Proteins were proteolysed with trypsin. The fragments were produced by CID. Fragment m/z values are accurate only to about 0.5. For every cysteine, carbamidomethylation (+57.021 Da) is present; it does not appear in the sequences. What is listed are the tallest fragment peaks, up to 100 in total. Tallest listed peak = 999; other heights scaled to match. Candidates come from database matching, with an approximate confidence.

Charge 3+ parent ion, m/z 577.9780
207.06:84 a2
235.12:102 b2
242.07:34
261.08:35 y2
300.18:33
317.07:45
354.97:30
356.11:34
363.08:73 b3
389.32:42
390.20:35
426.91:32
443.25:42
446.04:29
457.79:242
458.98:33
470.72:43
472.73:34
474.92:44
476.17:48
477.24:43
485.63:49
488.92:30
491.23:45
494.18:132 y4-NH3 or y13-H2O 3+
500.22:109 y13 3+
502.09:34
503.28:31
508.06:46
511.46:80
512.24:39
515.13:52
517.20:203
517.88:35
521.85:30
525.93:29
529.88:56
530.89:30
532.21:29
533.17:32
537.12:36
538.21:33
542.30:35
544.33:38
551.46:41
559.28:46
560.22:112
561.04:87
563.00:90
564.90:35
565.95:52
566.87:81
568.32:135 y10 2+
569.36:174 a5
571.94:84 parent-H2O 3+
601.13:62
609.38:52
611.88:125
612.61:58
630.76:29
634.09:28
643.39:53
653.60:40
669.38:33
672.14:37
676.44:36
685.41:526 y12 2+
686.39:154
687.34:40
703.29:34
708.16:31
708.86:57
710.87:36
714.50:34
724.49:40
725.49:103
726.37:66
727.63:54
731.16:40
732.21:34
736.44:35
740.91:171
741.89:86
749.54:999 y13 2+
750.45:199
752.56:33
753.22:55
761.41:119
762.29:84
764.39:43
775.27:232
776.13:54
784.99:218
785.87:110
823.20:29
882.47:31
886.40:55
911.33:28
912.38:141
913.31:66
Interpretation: YAQFSLAVVNQIHNK
Estimated probability: 99%
Other possibilities: none found
Calculated monoisotopic mass: 1730.9104 Da
Error: +1.0 ppm
Cleavages seen: 4 of 14
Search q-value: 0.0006
Observed mass: 1730.912 Da
Order not shown by the fragments: Y1-A2, F4-S5, L6-H13, N14-K15